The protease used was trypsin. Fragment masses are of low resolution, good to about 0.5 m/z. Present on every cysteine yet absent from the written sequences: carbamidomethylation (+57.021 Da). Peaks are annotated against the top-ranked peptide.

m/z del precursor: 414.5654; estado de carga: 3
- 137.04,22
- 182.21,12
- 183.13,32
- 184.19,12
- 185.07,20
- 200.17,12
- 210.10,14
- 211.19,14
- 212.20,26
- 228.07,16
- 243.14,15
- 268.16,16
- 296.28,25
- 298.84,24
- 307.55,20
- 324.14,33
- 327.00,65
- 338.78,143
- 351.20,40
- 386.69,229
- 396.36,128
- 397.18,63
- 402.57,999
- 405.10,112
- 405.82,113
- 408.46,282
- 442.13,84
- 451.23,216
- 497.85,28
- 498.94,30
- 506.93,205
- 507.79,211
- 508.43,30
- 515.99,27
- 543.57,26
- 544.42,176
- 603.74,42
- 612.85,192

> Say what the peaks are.
137.04 y1-H2O; 212.20 y2; 351.20 y6²⁺; 386.69 y7²⁺; 451.23 y8²⁺ or b8²⁺; 506.93 b9-H2O²⁺; 507.79 y9²⁺; 515.99 b9²⁺; 544.42 b10²⁺

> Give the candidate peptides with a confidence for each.
QVIEASHK[+8.0142]EGK[+8.0142]
Confidence: confident, 99%

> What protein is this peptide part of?
Phosphoenolpyruvate-protein phosphotransferase (ptsI, P51183), residues 489 to 499 (other genes whose proteins hold it: 3).